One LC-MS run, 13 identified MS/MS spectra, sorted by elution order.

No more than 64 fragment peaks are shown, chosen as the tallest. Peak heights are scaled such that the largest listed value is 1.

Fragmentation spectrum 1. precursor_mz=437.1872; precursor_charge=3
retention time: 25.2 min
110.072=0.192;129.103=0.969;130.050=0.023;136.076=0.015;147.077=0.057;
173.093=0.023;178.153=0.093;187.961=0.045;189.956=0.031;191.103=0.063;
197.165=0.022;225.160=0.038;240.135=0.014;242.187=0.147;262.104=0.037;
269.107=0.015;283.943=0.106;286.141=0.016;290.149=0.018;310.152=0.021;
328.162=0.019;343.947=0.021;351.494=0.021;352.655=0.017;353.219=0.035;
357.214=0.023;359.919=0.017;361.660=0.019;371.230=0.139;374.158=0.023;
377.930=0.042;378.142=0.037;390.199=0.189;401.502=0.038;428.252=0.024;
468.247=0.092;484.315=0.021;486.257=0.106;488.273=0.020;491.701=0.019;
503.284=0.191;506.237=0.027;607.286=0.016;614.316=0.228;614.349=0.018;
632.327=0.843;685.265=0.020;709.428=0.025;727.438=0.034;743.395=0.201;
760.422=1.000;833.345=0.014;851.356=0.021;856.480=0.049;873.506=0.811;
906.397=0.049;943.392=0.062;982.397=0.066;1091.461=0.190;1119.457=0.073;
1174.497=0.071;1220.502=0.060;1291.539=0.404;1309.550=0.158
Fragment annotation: [(191.103, "y(2)"), (328.162, "y(3)"), (378.142, "b(3)"), (506.237, "b(4)"), (607.286, "b(5)"), (361.660, "b(6)++"), (851.356, "b(7)"), (982.397, "b(8)"), (491.701, "b(8)++"), (1119.457, "b(9)"), (1220.502, "b(10)"), (173.093, "y(2)-H2O"), (310.152, "y(3)-H2O"), (685.265, "y(6)-H2O"), (352.655, "b(6)-H2O++"), (833.345, "b(7)-H2O"), (1091.461, "a(9)"), (1309.550, "precursor"), (110.072, "immonium H")]
Possible identities:
- (pyro)-QEHKTDEMHTA [90%]

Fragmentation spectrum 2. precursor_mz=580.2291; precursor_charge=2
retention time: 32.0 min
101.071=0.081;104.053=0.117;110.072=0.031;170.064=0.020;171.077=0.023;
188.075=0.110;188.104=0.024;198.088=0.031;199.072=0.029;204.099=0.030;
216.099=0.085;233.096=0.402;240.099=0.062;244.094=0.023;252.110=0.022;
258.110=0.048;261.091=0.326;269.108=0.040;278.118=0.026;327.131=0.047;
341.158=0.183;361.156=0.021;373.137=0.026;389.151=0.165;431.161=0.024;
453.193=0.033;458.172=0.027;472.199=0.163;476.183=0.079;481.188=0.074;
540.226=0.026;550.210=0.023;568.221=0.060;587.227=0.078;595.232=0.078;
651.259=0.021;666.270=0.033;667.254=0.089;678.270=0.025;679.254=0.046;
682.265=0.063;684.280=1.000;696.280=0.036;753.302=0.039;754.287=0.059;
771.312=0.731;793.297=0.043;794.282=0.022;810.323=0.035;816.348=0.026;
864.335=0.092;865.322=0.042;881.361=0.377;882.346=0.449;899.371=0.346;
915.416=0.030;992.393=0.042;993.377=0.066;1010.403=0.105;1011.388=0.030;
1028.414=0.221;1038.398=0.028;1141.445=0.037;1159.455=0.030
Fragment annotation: [(204.099, "y(2)"), (341.158, "y(3)"), (472.199, "y(4)"), (587.227, "y(5)"), (684.280, "y(6)"), (771.312, "y(7)"), (899.371, "y(8)"), (1028.414, "y(9)"), (261.091, "b(2)"), (389.151, "b(3)"), (476.183, "b(4)"), (666.270, "y(6)-H2O"), (667.254, "y(6)-NH3"), (753.302, "y(7)-H2O"), (754.287, "y(7)-NH3"), (881.361, "y(8)-H2O"), (882.346, "y(8)-NH3"), (1010.403, "y(9)-H2O"), (1011.388, "y(9)-NH3"), (458.172, "b(4)-H2O"), (233.096, "a(2)"), (361.156, "a(3)"), (1159.455, "precursor"), (188.104, "internal-QS-CO"), (198.088, "internal-QS-H2O"), (216.099, "internal-QS"), (240.099, "internal-EQ-H2O"), (252.110, "internal-HN"), (258.110, "internal-EQ"), (269.108, "internal-MH"), (431.161, "internal-SPDM"), (481.188, "internal-PDMH"), (595.232, "internal-PDMHN"), (101.071, "immonium Q"), (104.053, "immonium M"), (110.072, "immonium H")]
Possible identities:
- MEQSPDMHNA [99%]

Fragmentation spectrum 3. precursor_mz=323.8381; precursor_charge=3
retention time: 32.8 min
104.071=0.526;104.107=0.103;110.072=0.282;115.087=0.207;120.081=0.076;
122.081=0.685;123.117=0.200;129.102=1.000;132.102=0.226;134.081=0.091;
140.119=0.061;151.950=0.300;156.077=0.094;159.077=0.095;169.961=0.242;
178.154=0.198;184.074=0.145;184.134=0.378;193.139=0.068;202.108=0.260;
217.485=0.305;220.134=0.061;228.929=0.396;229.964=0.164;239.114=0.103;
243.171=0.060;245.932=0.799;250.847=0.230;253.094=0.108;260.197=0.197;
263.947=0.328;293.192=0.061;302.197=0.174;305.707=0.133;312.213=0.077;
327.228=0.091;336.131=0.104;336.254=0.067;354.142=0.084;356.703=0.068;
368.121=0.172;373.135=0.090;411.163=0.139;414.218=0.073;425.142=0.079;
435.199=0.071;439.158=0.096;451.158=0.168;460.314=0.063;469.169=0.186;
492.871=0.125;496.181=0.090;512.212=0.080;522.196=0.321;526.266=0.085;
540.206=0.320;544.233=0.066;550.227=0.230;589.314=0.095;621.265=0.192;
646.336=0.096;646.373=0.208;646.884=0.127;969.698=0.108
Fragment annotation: [(132.102, "y(1)"), (260.197, "y(2)"), (460.314, "y(4)"), (356.703, "y(6)++"), (414.218, "y(7)++"), (373.135, "b(4)"), (243.171, "y(2)-NH3"), (115.087, "a(2)"), (110.072, "immonium H")]
Possible identities:
- AADDHTVKL [90%]

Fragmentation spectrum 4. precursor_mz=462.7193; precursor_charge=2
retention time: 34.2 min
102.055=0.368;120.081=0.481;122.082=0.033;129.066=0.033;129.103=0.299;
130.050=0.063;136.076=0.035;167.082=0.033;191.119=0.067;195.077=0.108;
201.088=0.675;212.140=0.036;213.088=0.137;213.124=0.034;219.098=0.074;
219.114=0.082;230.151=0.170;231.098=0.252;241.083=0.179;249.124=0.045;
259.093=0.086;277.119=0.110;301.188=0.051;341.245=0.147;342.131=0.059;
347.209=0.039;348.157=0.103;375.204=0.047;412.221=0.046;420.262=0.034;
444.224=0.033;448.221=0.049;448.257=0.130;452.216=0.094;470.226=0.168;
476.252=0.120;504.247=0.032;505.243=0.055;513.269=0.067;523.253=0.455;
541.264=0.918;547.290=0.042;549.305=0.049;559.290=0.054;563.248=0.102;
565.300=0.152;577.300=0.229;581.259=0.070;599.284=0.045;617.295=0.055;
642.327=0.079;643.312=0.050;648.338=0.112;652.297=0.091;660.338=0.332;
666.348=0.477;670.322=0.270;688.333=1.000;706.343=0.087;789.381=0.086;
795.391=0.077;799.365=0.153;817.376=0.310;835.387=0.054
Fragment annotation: [(219.098, "y(2)"), (565.300, "y(5)"), (666.348, "y(6)"), (795.391, "y(7)"), (259.093, "b(2)"), (706.343, "b(6)"), (835.387, "b(7)"), (201.088, "y(2)-H2O"), (348.157, "y(3)-H2O"), (547.290, "y(5)-H2O"), (648.338, "y(6)-H2O"), (241.083, "b(2)-H2O"), (342.131, "b(3)-H2O"), (470.226, "b(4)-H2O"), (541.264, "b(5)-H2O"), (688.333, "b(6)-H2O"), (817.376, "b(7)-H2O"), (102.055, "a(1)"), (231.098, "a(2)"), (191.119, "internal-AF-CO"), (212.140, "internal-TK-H2O"), (219.114, "internal-AF"), (230.151, "internal-TK"), (249.124, "internal-FE-CO"), (277.119, "internal-FE"), (301.188, "internal-TKA"), (347.209, "internal-KAF"), (448.257, "internal-TKAF"), (476.252, "internal-KAFE"), (120.081, "immonium F")]
Possible identities:
- EETKAFEA [99%]

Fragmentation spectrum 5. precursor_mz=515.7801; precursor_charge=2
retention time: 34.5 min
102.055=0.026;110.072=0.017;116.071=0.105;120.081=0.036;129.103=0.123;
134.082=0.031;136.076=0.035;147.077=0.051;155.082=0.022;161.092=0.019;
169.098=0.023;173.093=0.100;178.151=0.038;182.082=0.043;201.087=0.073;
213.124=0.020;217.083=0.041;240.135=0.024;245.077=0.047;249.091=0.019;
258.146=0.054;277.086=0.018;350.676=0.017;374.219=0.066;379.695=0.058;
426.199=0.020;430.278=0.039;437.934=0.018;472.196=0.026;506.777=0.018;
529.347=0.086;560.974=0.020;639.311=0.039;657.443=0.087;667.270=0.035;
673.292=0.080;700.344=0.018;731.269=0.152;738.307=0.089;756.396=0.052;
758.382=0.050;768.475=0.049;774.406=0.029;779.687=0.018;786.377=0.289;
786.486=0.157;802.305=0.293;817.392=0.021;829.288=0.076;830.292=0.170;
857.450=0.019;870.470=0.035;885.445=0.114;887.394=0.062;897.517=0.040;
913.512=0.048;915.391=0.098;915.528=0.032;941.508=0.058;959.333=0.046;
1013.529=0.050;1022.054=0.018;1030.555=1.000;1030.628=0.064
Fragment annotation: [(161.092, "y(2)"), (430.278, "y(4)"), (529.347, "y(5)"), (657.443, "y(6)"), (786.486, "y(7)"), (915.528, "y(8)"), (245.077, "b(2)"), (870.470, "b(7)"), (941.508, "b(8)"), (768.475, "y(7)-H2O"), (897.517, "y(8)-H2O"), (217.083, "a(2)"), (913.512, "a(8)"), (506.777, "precursor-H2O++"), (1030.555, "precursor"), (102.055, "immonium E")]
Possible identities:
- DEEKVRIAA [90%]

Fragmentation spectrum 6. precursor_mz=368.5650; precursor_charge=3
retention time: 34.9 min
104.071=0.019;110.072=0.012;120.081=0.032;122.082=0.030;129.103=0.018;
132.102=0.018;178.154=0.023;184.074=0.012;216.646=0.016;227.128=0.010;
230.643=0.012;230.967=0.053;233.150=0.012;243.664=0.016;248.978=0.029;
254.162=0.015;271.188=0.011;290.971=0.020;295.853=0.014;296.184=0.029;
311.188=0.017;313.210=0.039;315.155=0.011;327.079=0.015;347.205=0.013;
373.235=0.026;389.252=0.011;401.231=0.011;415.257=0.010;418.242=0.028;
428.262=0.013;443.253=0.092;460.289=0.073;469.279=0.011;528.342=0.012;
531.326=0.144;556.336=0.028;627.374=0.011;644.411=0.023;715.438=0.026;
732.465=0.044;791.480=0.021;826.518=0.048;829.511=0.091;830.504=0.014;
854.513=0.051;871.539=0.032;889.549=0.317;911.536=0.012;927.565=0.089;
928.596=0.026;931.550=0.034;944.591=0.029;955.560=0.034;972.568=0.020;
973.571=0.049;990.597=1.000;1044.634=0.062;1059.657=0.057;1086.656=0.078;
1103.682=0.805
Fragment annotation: [(132.102, "y(1)"), (233.150, "y(2)"), (389.252, "y(3)"), (460.289, "y(4)"), (531.326, "y(5)"), (791.480, "y(7)"), (313.210, "b(2)"), (230.643, "b(3)++"), (715.438, "b(6)"), (871.539, "b(7)"), (296.184, "b(2)-NH3"), (443.253, "b(3)-NH3"), (556.336, "b(4)-NH3"), (627.374, "b(5)-NH3"), (854.513, "b(7)-NH3"), (955.560, "b(8)-NH3"), (1103.682, "precursor"), (120.081, "immonium F")]
Possible identities:
- RRFLAARTL [99%]

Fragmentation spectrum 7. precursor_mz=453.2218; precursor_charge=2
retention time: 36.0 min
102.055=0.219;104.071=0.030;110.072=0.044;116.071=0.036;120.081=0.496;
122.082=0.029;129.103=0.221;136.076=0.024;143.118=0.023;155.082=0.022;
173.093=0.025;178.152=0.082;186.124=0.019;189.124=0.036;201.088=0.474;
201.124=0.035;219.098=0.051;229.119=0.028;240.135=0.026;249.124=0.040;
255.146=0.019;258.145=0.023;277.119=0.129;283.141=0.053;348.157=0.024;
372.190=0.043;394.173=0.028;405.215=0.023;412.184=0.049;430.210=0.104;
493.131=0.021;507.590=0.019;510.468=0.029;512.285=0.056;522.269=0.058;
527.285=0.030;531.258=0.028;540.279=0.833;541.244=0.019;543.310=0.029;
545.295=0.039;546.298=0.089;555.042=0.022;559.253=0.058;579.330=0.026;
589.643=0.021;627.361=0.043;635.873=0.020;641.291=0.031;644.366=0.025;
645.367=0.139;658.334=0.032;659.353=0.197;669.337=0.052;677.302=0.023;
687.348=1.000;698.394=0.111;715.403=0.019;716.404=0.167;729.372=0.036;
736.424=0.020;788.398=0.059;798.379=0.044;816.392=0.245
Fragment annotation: [(219.098, "y(2)"), (258.145, "b(2)"), (372.190, "b(4)"), (540.279, "b(6)"), (687.348, "b(7)"), (816.392, "b(8)"), (201.088, "y(2)-H2O"), (348.157, "y(3)-H2O"), (240.135, "b(2)-H2O"), (522.269, "b(6)-H2O"), (669.337, "b(7)-H2O"), (798.379, "b(8)-H2O"), (512.285, "a(6)"), (659.353, "a(7)"), (788.398, "a(8)"), (155.082, "internal-GP"), (249.124, "internal-FE-CO"), (277.119, "internal-FE"), (283.141, "internal-GGPA"), (102.055, "immonium E"), (120.081, "immonium F")]
Possible identities:
- KEGGPAFEA [99%]

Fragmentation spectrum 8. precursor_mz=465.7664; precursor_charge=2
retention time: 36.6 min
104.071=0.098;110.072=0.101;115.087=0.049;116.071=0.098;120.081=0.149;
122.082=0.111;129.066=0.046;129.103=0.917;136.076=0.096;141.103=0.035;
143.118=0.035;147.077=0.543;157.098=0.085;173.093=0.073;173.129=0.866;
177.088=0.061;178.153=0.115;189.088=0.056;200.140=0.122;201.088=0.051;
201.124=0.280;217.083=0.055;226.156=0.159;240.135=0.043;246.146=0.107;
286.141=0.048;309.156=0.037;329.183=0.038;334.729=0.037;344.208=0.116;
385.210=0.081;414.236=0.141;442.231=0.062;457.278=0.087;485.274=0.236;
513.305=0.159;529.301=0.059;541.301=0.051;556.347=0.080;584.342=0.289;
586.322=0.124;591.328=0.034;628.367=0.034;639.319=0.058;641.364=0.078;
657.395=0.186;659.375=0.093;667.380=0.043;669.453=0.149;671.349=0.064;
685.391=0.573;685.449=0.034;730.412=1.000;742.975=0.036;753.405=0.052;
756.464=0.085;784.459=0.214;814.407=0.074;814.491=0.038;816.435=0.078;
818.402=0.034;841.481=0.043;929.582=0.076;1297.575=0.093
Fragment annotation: [(147.077, "y(2)"), (246.146, "y(3)"), (659.375, "y(7)"), (730.412, "y(8)"), (201.124, "b(2)"), (529.301, "b(5)"), (586.322, "b(6)"), (685.391, "b(7)"), (784.459, "b(8)"), (841.481, "b(9)"), (129.066, "y(2)-H2O"), (641.364, "y(7)-H2O"), (667.380, "b(7)-H2O"), (173.129, "a(2)"), (657.395, "a(7)"), (756.464, "a(8)"), (129.103, "internal-GV-CO"), (157.098, "internal-GV"), (200.140, "internal-AK"), (286.141, "internal-EGV"), (329.183, "internal-AKE"), (385.210, "internal-EGVV"), (414.236, "internal-KEGV")]
Possible identities:
- SIAKEGVVGA [99%]

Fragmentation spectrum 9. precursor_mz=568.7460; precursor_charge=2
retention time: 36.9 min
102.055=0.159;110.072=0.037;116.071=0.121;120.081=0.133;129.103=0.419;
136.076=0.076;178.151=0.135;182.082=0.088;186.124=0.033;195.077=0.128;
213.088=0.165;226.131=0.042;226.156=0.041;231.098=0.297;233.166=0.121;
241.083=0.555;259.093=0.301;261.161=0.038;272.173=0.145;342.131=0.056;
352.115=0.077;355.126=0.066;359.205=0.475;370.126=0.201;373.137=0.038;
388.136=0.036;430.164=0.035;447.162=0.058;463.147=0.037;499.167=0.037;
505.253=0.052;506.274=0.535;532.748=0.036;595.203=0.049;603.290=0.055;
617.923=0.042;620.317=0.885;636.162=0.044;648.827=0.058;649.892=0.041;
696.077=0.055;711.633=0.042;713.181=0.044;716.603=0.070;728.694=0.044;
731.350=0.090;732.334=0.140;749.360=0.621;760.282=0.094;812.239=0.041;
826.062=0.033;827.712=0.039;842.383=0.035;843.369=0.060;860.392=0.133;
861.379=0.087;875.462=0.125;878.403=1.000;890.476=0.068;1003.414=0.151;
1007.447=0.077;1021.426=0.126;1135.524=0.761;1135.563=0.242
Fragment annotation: [(116.071, "y(1)"), (272.173, "y(2)"), (359.205, "y(3)"), (506.274, "y(4)"), (620.317, "y(5)"), (749.360, "y(6)"), (878.403, "y(7)"), (1007.447, "y(8)"), (259.093, "b(2)"), (388.136, "b(3)"), (1021.426, "b(8)"), (603.290, "y(5)-NH3"), (731.350, "y(6)-H2O"), (732.334, "y(6)-NH3"), (860.392, "y(7)-H2O"), (861.379, "y(7)-NH3"), (241.083, "b(2)-H2O"), (370.126, "b(3)-H2O"), (499.167, "b(4)-H2O"), (760.282, "b(6)-H2O"), (1003.414, "b(8)-H2O"), (102.055, "a(1)"), (231.098, "a(2)"), (355.126, "internal-EEN-H2O"), (373.137, "internal-EEN"), (505.253, "internal-NFSR"), (120.081, "immonium F")]
Possible identities:
- EEEENFSRP [99%]

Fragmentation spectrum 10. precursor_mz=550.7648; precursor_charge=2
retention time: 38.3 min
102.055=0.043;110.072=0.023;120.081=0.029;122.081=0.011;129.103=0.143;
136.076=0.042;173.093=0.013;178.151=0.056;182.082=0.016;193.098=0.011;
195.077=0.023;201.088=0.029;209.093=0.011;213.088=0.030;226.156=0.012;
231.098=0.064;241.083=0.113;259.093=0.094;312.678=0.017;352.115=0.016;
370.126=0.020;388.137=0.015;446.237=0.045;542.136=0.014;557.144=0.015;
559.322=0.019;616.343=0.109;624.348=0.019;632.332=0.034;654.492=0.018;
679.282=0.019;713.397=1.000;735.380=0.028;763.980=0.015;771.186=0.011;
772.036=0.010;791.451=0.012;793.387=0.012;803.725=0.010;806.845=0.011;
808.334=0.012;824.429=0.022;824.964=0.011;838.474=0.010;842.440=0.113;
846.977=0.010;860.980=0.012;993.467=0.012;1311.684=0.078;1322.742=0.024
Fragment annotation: [(446.237, "y(4)"), (559.322, "y(5)"), (616.343, "y(6)"), (713.397, "y(7)"), (842.440, "y(8)"), (259.093, "b(2)"), (388.137, "b(3)"), (201.088, "y(2)-H2O"), (824.429, "y(8)-H2O"), (241.083, "b(2)-H2O"), (370.126, "b(3)-H2O"), (793.387, "b(7)-H2O"), (993.467, "b(9)-H2O"), (102.055, "a(1)"), (231.098, "a(2)"), (624.348, "internal-PGLRAE")]
Possible identities:
- EEEPGLRAEA [99%]

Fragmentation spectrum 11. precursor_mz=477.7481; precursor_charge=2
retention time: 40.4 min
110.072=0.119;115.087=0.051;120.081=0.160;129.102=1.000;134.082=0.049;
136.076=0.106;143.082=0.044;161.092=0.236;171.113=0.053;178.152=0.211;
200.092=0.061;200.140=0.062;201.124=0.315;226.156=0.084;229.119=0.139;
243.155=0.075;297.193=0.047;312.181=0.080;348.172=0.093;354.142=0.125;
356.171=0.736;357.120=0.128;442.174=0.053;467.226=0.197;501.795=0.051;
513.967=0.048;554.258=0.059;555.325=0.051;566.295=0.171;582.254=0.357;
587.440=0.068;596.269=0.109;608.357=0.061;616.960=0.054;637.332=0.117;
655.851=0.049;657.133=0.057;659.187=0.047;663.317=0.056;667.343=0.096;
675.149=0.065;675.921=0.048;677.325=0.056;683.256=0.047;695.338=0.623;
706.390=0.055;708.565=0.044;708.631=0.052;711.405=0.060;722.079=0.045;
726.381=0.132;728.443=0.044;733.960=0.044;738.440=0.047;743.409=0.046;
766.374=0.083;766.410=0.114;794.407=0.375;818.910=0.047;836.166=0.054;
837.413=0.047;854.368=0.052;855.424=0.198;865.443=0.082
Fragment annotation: [(161.092, "y(2)"), (726.381, "y(7)"), (855.424, "y(8)"), (229.119, "b(2)"), (582.254, "b(5)"), (695.338, "b(6)"), (348.172, "b(6)++"), (794.407, "b(7)"), (865.443, "b(8)"), (143.082, "y(2)-H2O"), (837.413, "y(8)-H2O"), (677.325, "b(6)-H2O"), (201.124, "a(2)"), (554.258, "a(5)"), (667.343, "a(6)"), (766.410, "a(7)"), (354.142, "internal-TDH"), (467.226, "internal-TDHI"), (110.072, "immonium H")]
Possible identities:
- VETDHIVAA [98%]

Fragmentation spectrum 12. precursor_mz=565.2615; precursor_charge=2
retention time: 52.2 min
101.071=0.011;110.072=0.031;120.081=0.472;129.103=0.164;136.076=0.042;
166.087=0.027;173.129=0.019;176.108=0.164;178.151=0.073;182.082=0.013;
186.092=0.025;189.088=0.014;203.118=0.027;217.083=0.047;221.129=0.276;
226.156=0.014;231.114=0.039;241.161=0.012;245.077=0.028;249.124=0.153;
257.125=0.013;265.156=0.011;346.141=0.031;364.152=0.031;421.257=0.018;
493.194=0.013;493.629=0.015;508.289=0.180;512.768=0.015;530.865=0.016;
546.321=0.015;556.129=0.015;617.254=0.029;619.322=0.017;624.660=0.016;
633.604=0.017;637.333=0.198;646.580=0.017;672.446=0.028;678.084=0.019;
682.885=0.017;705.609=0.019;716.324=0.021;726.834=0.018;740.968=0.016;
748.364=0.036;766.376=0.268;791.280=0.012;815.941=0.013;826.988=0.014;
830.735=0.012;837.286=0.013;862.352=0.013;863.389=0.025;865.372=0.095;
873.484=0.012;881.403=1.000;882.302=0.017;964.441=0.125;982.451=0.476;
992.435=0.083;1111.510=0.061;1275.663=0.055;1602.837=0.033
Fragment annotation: [(166.087, "y(1)"), (265.156, "y(2)"), (421.257, "y(3)"), (508.289, "y(4)"), (637.333, "y(5)"), (766.376, "y(6)"), (881.403, "y(7)"), (982.451, "y(8)"), (249.124, "b(2)"), (364.152, "b(3)"), (493.194, "b(4)"), (865.372, "b(7)"), (964.441, "b(8)"), (619.322, "y(5)-H2O"), (748.364, "y(6)-H2O"), (863.389, "y(7)-H2O"), (231.114, "b(2)-H2O"), (346.141, "b(3)-H2O"), (221.129, "a(2)"), (189.088, "internal-TD-CO"), (217.083, "internal-TD"), (245.077, "internal-DE"), (120.081, "immonium F")]
Possible identities:
- FTDEESRVF [99%]

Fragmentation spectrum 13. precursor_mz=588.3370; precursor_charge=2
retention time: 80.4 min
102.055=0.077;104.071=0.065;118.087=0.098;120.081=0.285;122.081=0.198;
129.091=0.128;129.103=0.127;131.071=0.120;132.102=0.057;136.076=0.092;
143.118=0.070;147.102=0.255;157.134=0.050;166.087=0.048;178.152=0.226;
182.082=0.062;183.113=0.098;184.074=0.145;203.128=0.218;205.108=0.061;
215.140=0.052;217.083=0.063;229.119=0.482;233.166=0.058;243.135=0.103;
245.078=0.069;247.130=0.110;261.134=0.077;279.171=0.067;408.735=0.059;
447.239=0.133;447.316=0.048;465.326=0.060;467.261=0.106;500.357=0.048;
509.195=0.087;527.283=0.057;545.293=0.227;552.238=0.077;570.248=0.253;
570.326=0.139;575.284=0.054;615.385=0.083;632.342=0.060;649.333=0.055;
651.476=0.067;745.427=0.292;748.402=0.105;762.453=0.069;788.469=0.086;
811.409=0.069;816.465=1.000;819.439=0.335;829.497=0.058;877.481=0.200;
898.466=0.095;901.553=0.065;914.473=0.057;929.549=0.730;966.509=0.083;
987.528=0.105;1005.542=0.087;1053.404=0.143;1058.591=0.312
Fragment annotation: [(118.087, "y(1)"), (247.130, "y(2)"), (632.342, "b(6)"), (745.427, "b(7)"), (816.465, "b(8)"), (408.735, "b(8)++"), (929.549, "b(9)"), (1058.591, "b(10)"), (229.119, "y(2)-H2O"), (788.469, "a(8)"), (901.553, "a(9)"), (102.055, "immonium E"), (120.081, "immonium F")]
Possible identities:
- KLADFGLAIEV [99%]
Likely co-fragmented peptide: GLQDFDLLRV, charge 2, m/z 588.32; its peaks: y(4) 500.357, y(5) 615.385, y(6) 762.453, y(7) 877.481, y(8) 1005.542

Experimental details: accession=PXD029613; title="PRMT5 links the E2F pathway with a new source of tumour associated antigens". Origin (species): Homo sapiens. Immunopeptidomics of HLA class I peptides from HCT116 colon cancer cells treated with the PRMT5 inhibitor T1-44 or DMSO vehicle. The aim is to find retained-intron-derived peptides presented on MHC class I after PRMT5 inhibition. HLA class I complexes immunoprecipitated with W6/32 antibody, eluted with acetic acid, peptides separated on ProSwift RP-1S into two pooled fractions (even/odd), label-free, Orbitrap Fusion Lumos. Experimental condition: strain: HCT116; material: colon cancer cells. No enzymatic digestion preceded the measurement of these peptides. For these measurements the instrument was Orbitrap Fusion Lumos.